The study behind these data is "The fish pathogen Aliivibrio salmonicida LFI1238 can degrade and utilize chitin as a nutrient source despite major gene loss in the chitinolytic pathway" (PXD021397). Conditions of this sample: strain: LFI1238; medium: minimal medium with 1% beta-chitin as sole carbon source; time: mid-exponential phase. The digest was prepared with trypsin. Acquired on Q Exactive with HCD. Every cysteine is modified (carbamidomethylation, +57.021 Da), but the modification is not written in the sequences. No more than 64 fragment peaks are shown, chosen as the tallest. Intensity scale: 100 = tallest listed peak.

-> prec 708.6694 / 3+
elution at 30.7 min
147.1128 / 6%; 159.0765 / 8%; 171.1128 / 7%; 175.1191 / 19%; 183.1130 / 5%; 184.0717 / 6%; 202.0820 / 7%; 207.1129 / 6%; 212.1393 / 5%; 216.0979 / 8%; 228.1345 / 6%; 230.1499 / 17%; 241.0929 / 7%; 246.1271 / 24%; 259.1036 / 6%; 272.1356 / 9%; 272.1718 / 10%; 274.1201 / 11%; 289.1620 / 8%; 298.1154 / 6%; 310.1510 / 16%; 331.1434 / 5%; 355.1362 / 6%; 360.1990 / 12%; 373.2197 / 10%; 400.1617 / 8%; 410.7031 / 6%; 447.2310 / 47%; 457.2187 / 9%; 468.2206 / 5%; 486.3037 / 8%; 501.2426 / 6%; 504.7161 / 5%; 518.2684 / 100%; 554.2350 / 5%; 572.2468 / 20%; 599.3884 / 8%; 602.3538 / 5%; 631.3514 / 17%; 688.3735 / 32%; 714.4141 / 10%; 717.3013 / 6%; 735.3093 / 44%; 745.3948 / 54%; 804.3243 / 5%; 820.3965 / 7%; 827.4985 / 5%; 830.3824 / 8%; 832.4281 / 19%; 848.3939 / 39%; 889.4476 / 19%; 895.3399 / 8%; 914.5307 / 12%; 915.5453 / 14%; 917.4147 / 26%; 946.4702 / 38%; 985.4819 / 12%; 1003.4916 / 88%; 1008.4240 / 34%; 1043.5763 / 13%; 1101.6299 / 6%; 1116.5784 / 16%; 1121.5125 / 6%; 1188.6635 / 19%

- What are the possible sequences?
  ATHFDYICIGGGSGGIASANR
Posterior probability: 99%

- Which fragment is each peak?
  175.1191: y1; 289.1620: y2; 360.1990: y3; 447.2310: y4; 518.2684: y5; 631.3514: y6; 688.3735: y7; 745.3948: y8; 832.4281: y9; 889.4476: y10; 946.4702: y11; 1003.4916: y12; 1116.5784: y13; 310.1510: b3; 457.2187: b4; 572.2468: b5; 735.3093: b6; 848.3939: b7; 1008.4240: b8; 504.7161: b8++; 1121.5125: b9; 272.1356: y2-NH3; 501.2426: y5-NH3; 985.4819: y12-H2O; 554.2350: b5-H2O; 717.3013: b6-H2O; 830.3824: b7-H2O; 820.3965: a7; 159.0765: int(AS); 171.1128: int(IG); 184.0717: int(GGS-H2O); 202.0820: int(GGS); 228.1345: int(IGG); 246.1271: int(IC-CO); 259.1036: int(GGGS); 274.1201: int(IC); 331.1434: int(CIG); 400.1617: int(HFD)

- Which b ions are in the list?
  b3, b4, b5, b6, b7, b8 and b9.

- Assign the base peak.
  The peak at m/z 518.2684 comes from y5, that is, the last 5 residues (ASANR), charge 1+.